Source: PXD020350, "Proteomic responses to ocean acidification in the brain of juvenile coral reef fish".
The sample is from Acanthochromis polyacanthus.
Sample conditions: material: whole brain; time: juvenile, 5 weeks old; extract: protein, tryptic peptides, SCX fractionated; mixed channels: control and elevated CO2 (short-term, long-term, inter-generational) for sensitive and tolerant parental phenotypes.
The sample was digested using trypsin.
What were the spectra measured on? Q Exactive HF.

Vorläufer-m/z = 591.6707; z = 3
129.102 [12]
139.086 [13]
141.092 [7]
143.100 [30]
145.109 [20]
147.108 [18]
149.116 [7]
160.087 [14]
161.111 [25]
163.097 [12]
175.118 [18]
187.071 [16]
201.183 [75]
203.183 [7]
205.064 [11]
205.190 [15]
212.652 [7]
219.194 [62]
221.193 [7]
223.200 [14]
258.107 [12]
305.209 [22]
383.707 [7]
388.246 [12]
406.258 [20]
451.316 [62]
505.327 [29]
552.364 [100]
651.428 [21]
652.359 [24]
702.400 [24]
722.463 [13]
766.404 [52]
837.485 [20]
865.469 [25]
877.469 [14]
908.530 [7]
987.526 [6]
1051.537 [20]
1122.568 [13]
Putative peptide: (itraq8)-TVM(ox)GGVADAVTK(itraq8)
Match confidence: confident, 99%
Modifications: an iTRAQ 8-plex tag on the N-terminus, oxidation on M3 and an iTRAQ 8-plex tag on K12; Formula: C62[13C]14H133N19[15N]2O24S; Calculated monoisotopic mass: 1771.9963 Da; Bond coverage: 10 of 11; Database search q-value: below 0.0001; Stretches of unproven order: none
Marked peaks: 451.316 y1+ +K(itraq8), 552.364 y2+ +T, 651.428 y3+ +V, 722.463 y4+ +A, 837.485 y5+ +D, 908.530 y6+ +A, 406.258 b1+ +(itraq8)-T, 505.327 b2+ +V, 652.359 b3+ +M(ox), 766.404 b5+ +GG, 865.469 b6+ +V, 1051.537 b8+ +AD, 1122.568 b9+ +A, 702.400 b5-CH4SO+, 187.071 int. AD, 205.064 int. M(ox)G, 258.107 int. ADA, 305.209 tag ion